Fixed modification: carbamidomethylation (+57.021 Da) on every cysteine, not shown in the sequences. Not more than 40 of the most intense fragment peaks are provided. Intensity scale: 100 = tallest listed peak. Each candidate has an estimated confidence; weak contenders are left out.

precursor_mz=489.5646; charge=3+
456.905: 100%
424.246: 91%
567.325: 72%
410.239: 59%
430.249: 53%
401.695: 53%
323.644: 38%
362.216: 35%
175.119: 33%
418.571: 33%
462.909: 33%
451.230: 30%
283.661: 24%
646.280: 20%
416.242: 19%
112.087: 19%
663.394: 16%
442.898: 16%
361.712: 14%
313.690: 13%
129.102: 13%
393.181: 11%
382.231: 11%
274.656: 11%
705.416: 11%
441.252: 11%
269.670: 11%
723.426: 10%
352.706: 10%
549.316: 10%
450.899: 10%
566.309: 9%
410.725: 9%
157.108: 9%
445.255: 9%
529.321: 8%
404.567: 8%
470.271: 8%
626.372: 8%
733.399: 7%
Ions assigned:
175.12	y_1 +R
529.32	y_4 +PTR
626.37	y_5 +P
313.69	y_5++
723.43	y_6 +P
362.22	y_6++
157.11	b_2++ +RR
705.42	y_6-H2O
445.26	y_8-H3PO4++
382.23	b_3-H3PO4
646.28	b_5-H3PO4
323.64	b_5-H3PO4++
456.91	p-H3PO4+++
549.32	int PPPTR
112.09	immonium R-NH3
Sequence: RRS[+79.9663]PS[+79.9663]PPPTRR (very high)
Modifications: phosphorylation on S3 and phosphorylation on S5
Calculated mass: 1465.6705 Da
Precursor error: +1.0 ppm
Share of listed intensity explained: 35%
Bond coverage: 5 of 10
Measured neutral mass: 1465.672 Da

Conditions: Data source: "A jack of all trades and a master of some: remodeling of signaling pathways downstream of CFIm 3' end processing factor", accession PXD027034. Organism(s): Homo sapiens. Recorded for this sample: material: cultured cells (cell line). Spectra from Q Exactive HF.